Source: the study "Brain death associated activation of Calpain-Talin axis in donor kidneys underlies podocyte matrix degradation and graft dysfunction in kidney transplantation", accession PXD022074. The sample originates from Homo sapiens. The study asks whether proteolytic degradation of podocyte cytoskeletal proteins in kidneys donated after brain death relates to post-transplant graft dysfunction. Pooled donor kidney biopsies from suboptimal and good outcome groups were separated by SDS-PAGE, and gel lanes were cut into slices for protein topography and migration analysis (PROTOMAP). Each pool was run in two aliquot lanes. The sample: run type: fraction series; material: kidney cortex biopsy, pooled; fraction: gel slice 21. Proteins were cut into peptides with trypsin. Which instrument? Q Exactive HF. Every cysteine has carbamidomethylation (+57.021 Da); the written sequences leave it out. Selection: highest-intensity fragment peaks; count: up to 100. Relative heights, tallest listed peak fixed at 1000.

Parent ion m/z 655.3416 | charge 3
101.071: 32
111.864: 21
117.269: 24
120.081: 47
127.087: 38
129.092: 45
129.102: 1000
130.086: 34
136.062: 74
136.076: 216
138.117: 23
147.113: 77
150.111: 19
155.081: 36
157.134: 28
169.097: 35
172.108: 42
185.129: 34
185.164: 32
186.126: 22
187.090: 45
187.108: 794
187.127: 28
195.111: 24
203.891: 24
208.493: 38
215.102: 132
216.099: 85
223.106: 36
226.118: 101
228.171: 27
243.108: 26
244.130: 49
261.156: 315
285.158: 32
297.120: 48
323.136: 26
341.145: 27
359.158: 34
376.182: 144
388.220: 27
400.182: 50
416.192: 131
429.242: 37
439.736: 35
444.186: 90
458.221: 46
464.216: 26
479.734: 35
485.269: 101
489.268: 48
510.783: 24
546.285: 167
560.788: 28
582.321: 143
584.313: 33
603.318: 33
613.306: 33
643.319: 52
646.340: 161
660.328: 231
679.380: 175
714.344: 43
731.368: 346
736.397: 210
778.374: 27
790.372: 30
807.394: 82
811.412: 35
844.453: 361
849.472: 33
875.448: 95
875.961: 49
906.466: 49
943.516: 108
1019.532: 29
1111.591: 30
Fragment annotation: 101.071 is immonium Q, 129.102 is y(1)-H2O, 130.086 is y(1)-NH3, 136.076 is immonium Y, 147.113 is y(1), 157.134 is internal LA-CO, 185.129 is internal LA, 187.108 is a(2), 215.102 is b(2), 216.099 is internal SQ, 228.171 is internal VK, 243.108 is internal ANG, 244.130 is y(2)-NH3, 261.156 is y(2), 285.158 is internal NGL, 359.158 is y(3)-NH3, 376.182 is y(3), 400.182 is internal NGLD, 429.242 is internal KDGK, 458.221 is b(4), 464.216 is internal DGKY, 489.268 is y(4), 546.285 is y(5), 560.788 is b(10) 2+, 660.328 is y(6), 714.344 is y(7)-NH3, 731.368 is y(7), 811.412 is y(15) 2+, 844.453 is y(8), 875.448 is y(16) 2+, 943.516 is y(9)
Peptide call: DVKDGKYSQVLANGLDNK
Confidence: confident, 99%
Also possible: none close
Modified residues: none
Elemental formula: C84H138N24O30
Error: +1.0 ppm
Cleavages seen: 12 of 17
From protein: Small ribosomal subunit protein uS13 (RPS18, P62269)
Protein's organism: Homo sapiens
Measured neutral mass: 1963.003 Da
Order not shown by the fragments: D1-V2, G5-Q9
Probable co-eluting peptide: QAGGFLGPPPPSGK, charge 2, m/z 655.35; its peaks: 388.220 is y(4), 485.269 is y(5), 582.321 is y(6), 679.380 is y(7), 736.397 is y(8), 1019.532 is b(11)